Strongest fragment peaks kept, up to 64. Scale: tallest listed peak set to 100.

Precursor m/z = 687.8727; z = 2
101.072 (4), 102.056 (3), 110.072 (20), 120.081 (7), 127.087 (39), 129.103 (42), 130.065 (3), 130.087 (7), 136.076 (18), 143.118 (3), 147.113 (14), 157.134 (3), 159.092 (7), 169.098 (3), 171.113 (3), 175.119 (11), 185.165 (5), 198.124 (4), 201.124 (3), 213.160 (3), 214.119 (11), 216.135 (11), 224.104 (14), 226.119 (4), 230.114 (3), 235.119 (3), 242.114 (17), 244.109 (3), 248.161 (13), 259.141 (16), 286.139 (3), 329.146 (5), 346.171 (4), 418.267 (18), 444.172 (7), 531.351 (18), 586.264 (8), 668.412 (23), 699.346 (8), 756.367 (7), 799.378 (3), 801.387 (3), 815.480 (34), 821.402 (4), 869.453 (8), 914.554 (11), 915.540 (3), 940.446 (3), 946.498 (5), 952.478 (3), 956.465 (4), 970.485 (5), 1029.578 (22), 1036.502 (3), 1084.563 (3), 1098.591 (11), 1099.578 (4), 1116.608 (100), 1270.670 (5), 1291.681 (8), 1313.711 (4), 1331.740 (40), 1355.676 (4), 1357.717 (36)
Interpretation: SK(+43.01)SDVFHLGLTK (fairly high, 90%)
Modified residues: carbamylation on K2; Monoisotopic mass: 1373.7303 Da; Order taken from the database: S1-K2, G9-L10
Labelled peaks: 147.113: y1 | 248.161: y2 | 418.267: y4 | 531.351: y5 | 668.412: y6 | 815.480: y7 | 914.554: y8 | 1029.578: y9 | 1116.608: y10 | 259.141: b2 | 346.171: b3 | 129.103: y1-H2O | 130.087: y1-NH3 | 1098.591: y10-H2O | 1099.578: y10-NH3 | 242.114: b2-NH3 | 329.146: b3-NH3 | 444.172: b4-NH3 | 143.118: int LG-CO | 171.113: int LG | 110.072: immonium H | 120.081: immonium F

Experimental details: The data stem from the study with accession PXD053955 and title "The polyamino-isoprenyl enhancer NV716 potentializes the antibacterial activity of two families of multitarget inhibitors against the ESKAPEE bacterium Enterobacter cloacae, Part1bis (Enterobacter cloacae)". Sampled organism(s): Enterobacter cloacae. Conditions of this sample: strain: ATCC 23355; material: cell lysate; extract: streptavidin enrichment of click-labelled proteins. The peptides result from digestion with trypsin. Acquired on Q Exactive Plus. Fragment peaks have been charge-reduced to 1+ wherever their charge could be determined.